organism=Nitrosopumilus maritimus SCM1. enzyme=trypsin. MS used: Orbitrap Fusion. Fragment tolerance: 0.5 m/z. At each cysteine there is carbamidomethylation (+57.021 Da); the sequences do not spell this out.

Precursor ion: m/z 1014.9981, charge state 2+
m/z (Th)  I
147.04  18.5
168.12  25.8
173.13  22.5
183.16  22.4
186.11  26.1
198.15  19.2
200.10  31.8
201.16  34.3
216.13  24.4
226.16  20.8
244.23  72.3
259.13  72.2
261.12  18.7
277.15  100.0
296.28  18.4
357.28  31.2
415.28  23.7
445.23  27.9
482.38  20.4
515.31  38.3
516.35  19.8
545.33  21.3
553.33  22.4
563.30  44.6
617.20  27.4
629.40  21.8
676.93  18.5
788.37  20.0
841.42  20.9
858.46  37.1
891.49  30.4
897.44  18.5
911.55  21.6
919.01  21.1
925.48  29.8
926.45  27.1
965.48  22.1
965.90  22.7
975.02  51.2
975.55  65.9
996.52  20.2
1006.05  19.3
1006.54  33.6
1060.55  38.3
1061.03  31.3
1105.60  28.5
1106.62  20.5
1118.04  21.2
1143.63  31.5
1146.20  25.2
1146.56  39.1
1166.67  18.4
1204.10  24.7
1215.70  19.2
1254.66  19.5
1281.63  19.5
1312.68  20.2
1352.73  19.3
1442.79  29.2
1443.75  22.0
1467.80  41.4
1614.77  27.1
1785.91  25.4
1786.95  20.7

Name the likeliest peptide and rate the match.
1. VTITFDADLQHDSNDLPK (0.99)

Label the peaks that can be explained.
147.04 (y1+), 244.23 (y2+), 357.28 (y3+), 788.37 (y7+), 925.48 (y8+), 1166.67 (y10+), 1281.63 (y11+), 1352.73 (y12+), 676.93 (y12++), 1467.80 (y13+), 1614.77 (y14+), 858.46 (y15++), 965.48 (y17++), 201.16 (b2+), 415.28 (b4+), 1443.75 (b13+), 1785.91 (b16+), 226.16 (y2-H2O+), 183.16 (b2-H2O+), 296.28 (b3-H2O+), 545.33 (b5-NH3+), 173.13 (a2+), 1006.05 (precursor-H2O++), 1786.95 (b16+ isotope)

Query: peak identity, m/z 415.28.
At m/z 415.28 the ion is b4+, which denotes the first 4 residues (VTIT), charge 1+.

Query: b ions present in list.
b2, b4, b13 and b16.

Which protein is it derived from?
Glycosyl transferase family 2 (Nmar_0165, A9A1U0), residues 93 to 110.